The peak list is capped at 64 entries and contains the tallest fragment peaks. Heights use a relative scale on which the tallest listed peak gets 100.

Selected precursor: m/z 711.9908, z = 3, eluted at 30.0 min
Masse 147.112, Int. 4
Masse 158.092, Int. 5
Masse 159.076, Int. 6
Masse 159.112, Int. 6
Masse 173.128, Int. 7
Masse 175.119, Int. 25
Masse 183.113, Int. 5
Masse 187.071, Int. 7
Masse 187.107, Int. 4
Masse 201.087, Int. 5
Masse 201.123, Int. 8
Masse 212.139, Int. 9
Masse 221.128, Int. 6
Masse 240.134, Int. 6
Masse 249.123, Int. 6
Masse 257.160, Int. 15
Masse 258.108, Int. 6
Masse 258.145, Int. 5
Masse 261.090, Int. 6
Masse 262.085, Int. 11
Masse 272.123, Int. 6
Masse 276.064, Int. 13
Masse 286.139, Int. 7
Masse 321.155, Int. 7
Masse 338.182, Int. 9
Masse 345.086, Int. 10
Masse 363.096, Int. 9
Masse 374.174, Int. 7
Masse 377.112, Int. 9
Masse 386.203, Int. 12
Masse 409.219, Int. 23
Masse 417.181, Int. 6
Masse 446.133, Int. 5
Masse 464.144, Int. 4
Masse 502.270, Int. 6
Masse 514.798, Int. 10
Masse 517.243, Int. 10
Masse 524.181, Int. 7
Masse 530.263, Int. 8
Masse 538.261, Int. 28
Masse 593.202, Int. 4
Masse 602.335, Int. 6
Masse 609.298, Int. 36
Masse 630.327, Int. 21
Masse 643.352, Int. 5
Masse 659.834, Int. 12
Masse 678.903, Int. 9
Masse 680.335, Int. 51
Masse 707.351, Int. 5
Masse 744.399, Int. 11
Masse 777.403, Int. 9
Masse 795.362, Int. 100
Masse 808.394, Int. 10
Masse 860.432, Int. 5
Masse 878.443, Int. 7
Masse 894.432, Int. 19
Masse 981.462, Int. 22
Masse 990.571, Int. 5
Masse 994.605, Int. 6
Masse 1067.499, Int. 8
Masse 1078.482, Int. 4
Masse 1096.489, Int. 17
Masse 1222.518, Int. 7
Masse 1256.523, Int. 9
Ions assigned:
y1: 175.119
y2: 338.182
y3: 409.219
y4: 538.261
y5: 609.298
y6: 680.335
y7: 795.362
y8: 894.432
y9: 981.462
y10: 1096.489
y11: 1256.523
b2: 257.160
b3: 386.203
b4: 517.243
b5: 630.327
b6: 777.403
b7: 878.443
y1-NH3: 158.092
y2-NH3: 321.155
y10-H2O: 1078.482
b2-NH3: 240.134
b7-H2O: 860.432
b10-H2O: 1222.518
a5: 602.335
DA-CO internal: 159.076
SV-CO internal: 159.112
DA internal: 187.071
SV internal: 187.107
AE internal: 201.087
FT-CO internal: 221.128
FT internal: 249.123
DAA internal: 258.108
KE internal: 258.145
EM internal: 261.090
TC(cam) internal: 262.085
AAE internal: 272.123
C(cam)D internal: 276.064
VDA internal: 286.139
C(cam)DS-H2O internal: 345.086
C(cam)DS internal: 363.096
EMI internal: 374.174
TC(cam)D internal: 377.112
TC(cam)DS internal: 464.144
KEMI internal: 502.270
FTC(cam)D internal: 524.181
Possible identities:
  (cam)-AKEMIFTC(cam)DSVDAAEAYR, likely
  AK(cam)EMIFTC(cam)DSVDAAEAYR, long shot
Neutral mass: 2132.951 Da

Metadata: Sample origin: Roseburia intestinalis L1-82. The sample: strain: L1-82; genome: PRJNA30005; medium: YCFA with 0.5% glucose; time: mid-exponential phase. The digest was prepared with trypsin. Fragmentation by HCD; spectra measured on Q Exactive.